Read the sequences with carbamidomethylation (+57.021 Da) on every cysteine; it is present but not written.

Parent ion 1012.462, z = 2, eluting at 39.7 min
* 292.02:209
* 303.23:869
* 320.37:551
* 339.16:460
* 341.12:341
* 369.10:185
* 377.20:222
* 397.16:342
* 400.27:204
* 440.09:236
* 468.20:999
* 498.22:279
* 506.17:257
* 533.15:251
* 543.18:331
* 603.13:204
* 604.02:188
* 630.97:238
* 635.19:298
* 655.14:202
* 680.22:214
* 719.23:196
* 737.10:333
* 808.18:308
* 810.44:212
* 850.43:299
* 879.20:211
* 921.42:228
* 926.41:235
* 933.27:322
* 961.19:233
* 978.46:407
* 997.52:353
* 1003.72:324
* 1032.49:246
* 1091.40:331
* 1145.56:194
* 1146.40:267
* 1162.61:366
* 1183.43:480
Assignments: 292.02: a3+; 377.20: b4+; 440.09: b9++; 506.17: b5+; 603.13: b6-NH3+; 719.23: y6+; 808.18: b8+; 879.20: b9+; 921.42: y17++; 933.27: y8+; 1003.72: precursor-H2O++; 1032.49: y9+; 1091.40: b11+; 1145.56: y10+
Best candidate: [Gln->pyro-Glu]-QAHGENGMAIVTLDEQGDR
Certainty: firm, 99%
Other contenders: none found
Mods: cyclisation to pyroglutamate on the N-terminus
Elemental formula: C82H130N26O32S
Calculated mass: 2022.9065 Da
Intensity explained: 28%
Protein: Fructosamine kinase FrlD (frlD, O32153)
Protein's organism: Bacillus subtilis
Order taken from the database: Q1-A2, H3-G4, N6-M8, T12-L13, D14-R19

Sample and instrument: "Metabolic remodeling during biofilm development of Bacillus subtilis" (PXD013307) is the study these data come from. Organism: Bacillus subtilis subsp. subtilis NCIB 3610 = ATCC 6051 = DSM 10. Sample details: strain: NCIB 3610; material: pellicle biofilm cells; time: 32 h. The digestion used trypsin. Fragmentation = HCD. The fragment scans are low resolution (about ±0.5 m/z).